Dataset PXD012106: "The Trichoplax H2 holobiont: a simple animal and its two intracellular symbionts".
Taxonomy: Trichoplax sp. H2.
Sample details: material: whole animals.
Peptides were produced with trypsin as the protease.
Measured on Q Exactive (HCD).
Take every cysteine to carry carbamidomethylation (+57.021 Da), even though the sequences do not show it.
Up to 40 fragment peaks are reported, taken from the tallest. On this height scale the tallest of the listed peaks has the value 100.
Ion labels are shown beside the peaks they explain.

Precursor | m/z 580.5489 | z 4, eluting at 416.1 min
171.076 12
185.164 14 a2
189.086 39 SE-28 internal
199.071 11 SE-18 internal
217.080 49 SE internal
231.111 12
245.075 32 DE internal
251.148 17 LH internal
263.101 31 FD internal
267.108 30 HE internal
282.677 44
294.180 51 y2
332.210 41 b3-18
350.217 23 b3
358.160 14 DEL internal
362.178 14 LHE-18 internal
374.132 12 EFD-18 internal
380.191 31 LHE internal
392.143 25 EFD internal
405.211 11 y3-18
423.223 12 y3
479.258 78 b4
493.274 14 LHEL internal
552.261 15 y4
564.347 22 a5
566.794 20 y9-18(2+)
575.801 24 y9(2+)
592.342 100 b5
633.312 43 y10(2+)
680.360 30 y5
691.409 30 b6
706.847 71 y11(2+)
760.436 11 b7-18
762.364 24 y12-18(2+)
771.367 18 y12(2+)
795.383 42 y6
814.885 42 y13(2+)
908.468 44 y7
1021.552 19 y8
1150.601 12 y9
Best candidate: VLHELVSEFDELLDKEEFK
Confidence: almost certain
Mods: none
Calculated mass: 2318.1682 Da
Precursor error: -0.7 ppm
Matched intensity: 94%
Cleavages seen: 15 of 18